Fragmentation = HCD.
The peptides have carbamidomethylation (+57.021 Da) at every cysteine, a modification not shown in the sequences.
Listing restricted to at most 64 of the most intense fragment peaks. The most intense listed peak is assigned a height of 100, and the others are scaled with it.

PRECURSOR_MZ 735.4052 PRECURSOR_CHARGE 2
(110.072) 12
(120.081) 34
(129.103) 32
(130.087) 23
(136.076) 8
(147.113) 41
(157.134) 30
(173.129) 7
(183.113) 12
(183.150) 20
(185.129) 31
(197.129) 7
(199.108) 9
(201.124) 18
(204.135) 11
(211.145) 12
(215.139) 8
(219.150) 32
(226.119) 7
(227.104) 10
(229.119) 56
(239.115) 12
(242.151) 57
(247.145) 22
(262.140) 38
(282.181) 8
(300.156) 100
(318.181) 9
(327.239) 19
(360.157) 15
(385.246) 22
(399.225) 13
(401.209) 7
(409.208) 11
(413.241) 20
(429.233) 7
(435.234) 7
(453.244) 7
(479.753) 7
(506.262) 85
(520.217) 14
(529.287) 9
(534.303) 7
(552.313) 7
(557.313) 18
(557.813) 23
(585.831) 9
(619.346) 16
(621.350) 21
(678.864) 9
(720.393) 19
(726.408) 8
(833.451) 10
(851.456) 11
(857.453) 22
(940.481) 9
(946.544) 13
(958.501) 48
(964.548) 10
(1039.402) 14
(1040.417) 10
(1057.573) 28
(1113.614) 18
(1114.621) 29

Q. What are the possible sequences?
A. LDALVTHTLPFDK - 99%

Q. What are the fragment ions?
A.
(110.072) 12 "imm(H)"
(120.081) 34 "imm(F)"
(129.103) 32 "y(1)-H2O"
(130.087) 23 "y(1)-NH3"
(136.076) 8 "?"
(147.113) 41 "y(1)"
(157.134) 30 "int AL-CO"
(173.129) 7 "?"
(183.113) 12 "?"
(183.150) 20 "int LP-CO"
(185.129) 31 "int AL"
(197.129) 7 "int TL-H2O"
(199.108) 9 "?"
(201.124) 18 "a(2)"
(204.135) 11 "?"
(211.145) 12 "int LP"
(215.139) 8 "int TL"
(219.150) 32 "?"
(226.119) 7 "?"
(227.104) 10 "?"
(229.119) 56 "b(2)"
(239.115) 12 "int TH"
(242.151) 57 "?"
(247.145) 22 "?"
(262.140) 38 "y(2)"
(282.181) 8 "?"
(300.156) 100 "b(3)"
(318.181) 9 "?"
(327.239) 19 "?"
(360.157) 15 "int PFD"
(385.246) 22 "a(4)"
(399.225) 13 "int DALV"
(401.209) 7 "?"
(409.208) 11 "y(3)"
(413.241) 20 "b(4)"
(429.233) 7 "y(7)++"
(435.234) 7 "?"
(453.244) 7 "int THTL"
(479.753) 7 "y(8)++"
(506.262) 85 "y(4)"
(520.217) 14 "?"
(529.287) 9 "y(9)++"
(534.303) 7 "?"
(552.313) 7 "?"
(557.313) 18 "?"
(557.813) 23 "?"
(585.831) 9 "y(10)++"
(619.346) 16 "y(5)"
(621.350) 21 "y(11)++"
(678.864) 9 "y(12)++"
(720.393) 19 "y(6)"
(726.408) 8 "?"
(833.451) 10 "b(8)-H2O"
(851.456) 11 "b(8)"
(857.453) 22 "y(7)"
(940.481) 9 "?"
(946.544) 13 "b(9)-H2O"
(958.501) 48 "y(8)"
(964.548) 10 "b(9)"
(1039.402) 14 "?"
(1040.417) 10 "?"
(1057.573) 28 "y(9)"
(1113.614) 18 "?"
(1114.621) 29 "?"

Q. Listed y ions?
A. y1, y2, y3, y4, y5, y6, y7, y8, y9, y10, y11 and y12.

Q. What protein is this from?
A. All-trans-retinol dehydrogenase [NAD(+)] ADH4 (ADH4, P08319), residues 348 to 360.

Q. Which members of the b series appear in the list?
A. b2, b3, b4, b8 and b9.